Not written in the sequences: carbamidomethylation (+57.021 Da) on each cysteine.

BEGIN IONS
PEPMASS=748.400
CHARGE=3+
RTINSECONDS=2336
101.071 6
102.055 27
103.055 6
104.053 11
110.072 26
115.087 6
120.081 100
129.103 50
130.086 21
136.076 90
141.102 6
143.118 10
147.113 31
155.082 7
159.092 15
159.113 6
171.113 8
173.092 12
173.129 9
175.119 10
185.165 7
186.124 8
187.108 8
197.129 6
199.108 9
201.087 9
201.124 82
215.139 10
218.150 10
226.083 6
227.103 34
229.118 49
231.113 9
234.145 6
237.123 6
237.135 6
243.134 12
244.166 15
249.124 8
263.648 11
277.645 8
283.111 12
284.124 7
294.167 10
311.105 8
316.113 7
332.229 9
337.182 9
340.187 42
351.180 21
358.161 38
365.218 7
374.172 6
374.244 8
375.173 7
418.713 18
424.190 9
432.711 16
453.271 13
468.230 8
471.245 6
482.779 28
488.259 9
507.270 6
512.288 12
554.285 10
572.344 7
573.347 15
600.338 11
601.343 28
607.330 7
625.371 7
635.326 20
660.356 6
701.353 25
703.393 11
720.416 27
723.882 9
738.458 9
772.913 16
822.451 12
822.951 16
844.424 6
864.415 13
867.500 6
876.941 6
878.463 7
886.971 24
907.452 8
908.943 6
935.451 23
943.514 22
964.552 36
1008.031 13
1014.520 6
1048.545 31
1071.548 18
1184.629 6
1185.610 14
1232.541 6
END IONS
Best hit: DLEIEVVLFHPNYNIN[Deamidated]GKK
Match probability: 0.70
Next best: DLEIEVVLFHPNYN[Deamidated]INGKK 0.15; DLEIEVVLFHPN[Deamidated]YNINGKK 0.15
Protein match: Complement factor B (CFB, P00751)
Location: 547-565
What each peak is under the best match: 102.06: immonium E, 110.07: immonium H, 120.08: immonium F, 129.10: y1-H2O, 130.09: y1-NH3, 136.08: immonium Y, 147.11: y1, 201.12: a2, 229.12: b2, 332.23: y3, 358.16: b3, 471.25: b4, 772.91: y13^2, 822.45: y14^2, 822.95: y14^2 isotope, 878.46: y15-NH3^2, 886.97: y15^2, 943.51: y16^2, 1008.03: y17^2, 1048.55: y9, 1185.61: y10

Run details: The material is from Homo sapiens. Experimental condition: material: blood plasma; clinical group: obesity; extract: undepleted plasma digest. Peptides were generated by digestion with trypsin. The spectra were recorded with HCD fragmentation.